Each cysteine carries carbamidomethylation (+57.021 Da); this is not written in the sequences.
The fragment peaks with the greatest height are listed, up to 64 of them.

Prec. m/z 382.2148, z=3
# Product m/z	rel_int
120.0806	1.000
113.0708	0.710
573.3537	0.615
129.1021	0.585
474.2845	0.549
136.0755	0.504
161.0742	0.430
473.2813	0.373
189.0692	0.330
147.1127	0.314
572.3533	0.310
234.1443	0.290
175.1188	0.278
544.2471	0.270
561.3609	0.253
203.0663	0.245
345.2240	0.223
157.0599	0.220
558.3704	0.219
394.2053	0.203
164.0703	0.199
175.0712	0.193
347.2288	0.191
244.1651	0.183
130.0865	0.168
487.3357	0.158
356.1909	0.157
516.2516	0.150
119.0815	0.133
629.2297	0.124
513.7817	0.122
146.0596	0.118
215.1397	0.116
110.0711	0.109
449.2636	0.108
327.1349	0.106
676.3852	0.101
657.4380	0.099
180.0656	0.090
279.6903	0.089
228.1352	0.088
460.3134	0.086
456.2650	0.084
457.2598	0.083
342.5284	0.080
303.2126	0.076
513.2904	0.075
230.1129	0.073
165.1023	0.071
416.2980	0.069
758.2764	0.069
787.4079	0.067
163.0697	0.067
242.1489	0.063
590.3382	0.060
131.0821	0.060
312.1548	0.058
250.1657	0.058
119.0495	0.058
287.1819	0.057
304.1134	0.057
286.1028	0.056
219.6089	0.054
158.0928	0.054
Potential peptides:
* TQEEVAALKR (probable, 90%)
Modifications: none
Formula: C48H85N15O17
Monoisotopic mass: 1143.6248 Da
Error: -1.9 ppm
Annotated peaks:
- y1, 175.1188
- y5, 558.3704
- y4, 487.3357
- y9-NH3++, 513.7817
- y8-H2O++, 449.2636
- y6, 657.4380
- y5++, 279.6903
- y2, 303.2126
- y9-H2O++, 513.2904
- b2, 230.1129
- y3, 416.2980
- y1-NH3, 158.0928

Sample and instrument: Organisms in this study: Homo sapiens and Mus musculus. The sample: strain: C57BL/6; material: cerebellum; genotype: wild type; extract: whole tissue lysate (8 M urea); method: Orbitrap Exploris 480. The digest was prepared with trypsin. Peptide fragmentation: HCD.